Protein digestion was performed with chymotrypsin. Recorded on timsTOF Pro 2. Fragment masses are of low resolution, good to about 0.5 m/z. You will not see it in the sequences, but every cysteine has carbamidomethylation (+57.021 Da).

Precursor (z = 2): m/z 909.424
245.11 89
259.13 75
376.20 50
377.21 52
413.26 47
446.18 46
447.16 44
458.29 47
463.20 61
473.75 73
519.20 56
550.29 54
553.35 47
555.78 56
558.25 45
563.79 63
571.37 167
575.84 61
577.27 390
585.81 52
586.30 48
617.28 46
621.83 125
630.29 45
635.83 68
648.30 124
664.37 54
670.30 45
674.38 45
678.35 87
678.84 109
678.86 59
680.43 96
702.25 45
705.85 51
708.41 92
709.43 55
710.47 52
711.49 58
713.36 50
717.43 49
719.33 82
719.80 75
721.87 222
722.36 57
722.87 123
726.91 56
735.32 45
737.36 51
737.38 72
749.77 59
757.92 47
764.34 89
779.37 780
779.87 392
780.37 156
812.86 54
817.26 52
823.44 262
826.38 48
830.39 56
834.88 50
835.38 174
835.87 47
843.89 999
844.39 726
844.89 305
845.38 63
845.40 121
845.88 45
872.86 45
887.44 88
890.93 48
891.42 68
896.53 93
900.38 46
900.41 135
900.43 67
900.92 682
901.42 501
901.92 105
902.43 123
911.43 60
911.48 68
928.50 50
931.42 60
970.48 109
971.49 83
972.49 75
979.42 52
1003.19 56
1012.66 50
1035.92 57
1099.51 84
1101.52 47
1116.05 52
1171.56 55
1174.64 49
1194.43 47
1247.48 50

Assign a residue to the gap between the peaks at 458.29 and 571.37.
They sit 113.08 apart, and that matches leucine or isoleucine (L/I) (residue mass 113.08).

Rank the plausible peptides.
KVETLHDFEAANSDEL (confidence 0.90)

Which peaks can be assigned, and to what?
376.20 y(3) | 463.20 y(4) | 577.27 y(5) | 648.30 y(6) | 719.33 y(7) | 1247.48 y(11) | 458.29 b(4) | 571.37 b(5) | 708.41 b(6) | 823.44 b(7) | 970.48 b(8) | 1099.51 b(9) | 678.35 b(12)++ | 721.87 b(13)++ | 779.37 b(14)++ | 843.89 b(15)++ | 630.29 y(6)-H2O | 830.39 y(8)-H2O | 553.35 b(5)-H2O | 680.43 a(6) | 900.92 precursor-H2O++ | 709.43 b(6) iso1 | 971.49 b(8) iso1

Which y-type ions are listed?
y3, y4, y5, y6, y7 and y11.

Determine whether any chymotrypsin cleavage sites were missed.
2, namely after L5 and F8.

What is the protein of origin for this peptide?
Amphiphysin (AMPH, P49418), residues 626 to 641.